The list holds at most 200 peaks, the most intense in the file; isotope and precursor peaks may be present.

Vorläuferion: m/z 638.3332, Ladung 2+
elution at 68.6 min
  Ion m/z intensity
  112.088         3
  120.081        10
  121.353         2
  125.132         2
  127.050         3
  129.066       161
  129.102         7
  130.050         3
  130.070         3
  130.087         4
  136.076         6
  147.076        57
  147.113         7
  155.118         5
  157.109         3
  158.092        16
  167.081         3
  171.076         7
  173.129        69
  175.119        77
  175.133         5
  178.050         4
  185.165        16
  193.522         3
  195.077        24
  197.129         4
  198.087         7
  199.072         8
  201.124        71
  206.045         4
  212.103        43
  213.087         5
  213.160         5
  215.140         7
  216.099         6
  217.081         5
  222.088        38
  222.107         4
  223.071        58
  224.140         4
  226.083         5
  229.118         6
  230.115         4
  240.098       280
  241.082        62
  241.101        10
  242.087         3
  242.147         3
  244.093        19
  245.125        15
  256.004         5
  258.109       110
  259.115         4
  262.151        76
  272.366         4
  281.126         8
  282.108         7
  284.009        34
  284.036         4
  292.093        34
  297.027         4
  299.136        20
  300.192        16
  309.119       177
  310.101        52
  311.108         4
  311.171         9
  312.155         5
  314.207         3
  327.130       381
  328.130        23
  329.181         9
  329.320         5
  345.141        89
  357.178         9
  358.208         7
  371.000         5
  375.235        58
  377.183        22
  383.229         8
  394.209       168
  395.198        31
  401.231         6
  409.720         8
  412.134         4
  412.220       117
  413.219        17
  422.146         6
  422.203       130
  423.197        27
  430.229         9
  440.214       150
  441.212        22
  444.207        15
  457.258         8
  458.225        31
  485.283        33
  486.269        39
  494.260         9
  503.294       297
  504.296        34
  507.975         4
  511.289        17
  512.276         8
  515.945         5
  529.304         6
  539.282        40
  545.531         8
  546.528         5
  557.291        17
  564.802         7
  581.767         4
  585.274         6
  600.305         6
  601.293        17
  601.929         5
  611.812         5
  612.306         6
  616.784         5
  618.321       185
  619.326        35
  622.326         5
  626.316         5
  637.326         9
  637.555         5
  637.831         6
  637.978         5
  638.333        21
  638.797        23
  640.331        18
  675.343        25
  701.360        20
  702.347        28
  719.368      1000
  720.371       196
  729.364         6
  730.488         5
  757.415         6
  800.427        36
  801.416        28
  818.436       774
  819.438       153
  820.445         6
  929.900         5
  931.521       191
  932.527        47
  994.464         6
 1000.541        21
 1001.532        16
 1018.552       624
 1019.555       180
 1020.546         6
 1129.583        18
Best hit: EQSLVTDQLSR
Reliability: very high, 99%
PTMs: none
Formula: C52H90N16O21
Monoisotopic mass: 1274.6466 Da
Share of listed intensity explained: 78%
Bonds covered: 9 of 10
From protein: Fibroblast growth factor 8 (FGF8, P55075)
Protein positions: 56-66
Peaks accounted for: 112.088 = immonium R-NH3; 157.109 = y1-H2O; 158.092 = y1-NH3; 173.129 = internal SL-CO; 175.119 = y1; 185.165 = internal LV-CO; 198.087 = internal QS-H2O; 199.072 = internal TD-H2O; 201.124 = internal SL; 213.160 = internal LV; 216.099 = internal QS; 217.081 = internal TD; 230.115 = a2; 240.098 = b2-H2O; 241.082 = b2-NH3; 241.101 = b2-H2O 13C; 242.087 = b2-NH3 13C; 244.093 = internal DQ; 245.125 = y2-NH3; 258.109 = b2; 262.151 = y2; 300.192 = internal SLV; 311.171 = internal QSL-H2O; 314.207 = internal LVT; 327.130 = b3-H2O; 328.130 = b3-H2O 13C; 329.181 = internal QSL; 345.141 = b3; 357.178 = internal DQL; 358.208 = y3-NH3; 375.235 = y3; 409.720 = y7 2+; 430.229 = a4; 440.214 = b4-H2O; 444.207 = internal VTDQ; 457.258 = y8-H2O 2+; 458.225 = b4; 485.283 = y4-H2O; 486.269 = y4-NH3; 503.294 = y4; 504.296 = y4 13C; 539.282 = b5-H2O; 557.291 = b5; 564.802 = y10-H2O 2+; 600.305 = y5-H2O; 601.293 = y5-NH3; 618.321 = y5; 619.326 = y5 13C; 638.333 = p 2+; 640.331 = b6-H2O; 701.360 = y6-H2O; 702.347 = y6-NH3; 719.368 = y6; 720.371 = y6 13C; 800.427 = y7-H2O; 801.416 = y7-NH3; 818.436 = y7; 819.438 = y7 13C; 820.445 = y7 13C2; 931.521 = y8; 932.527 = y8 13C; 1000.541 = y9-H2O; 1001.532 = y9-NH3; 1018.552 = y9; 1019.555 = y9 13C; 1129.583 = y10-NH3

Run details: The sample is from Homo sapiens. Cleavage enzyme: trypsin. Fragmentation: HCD.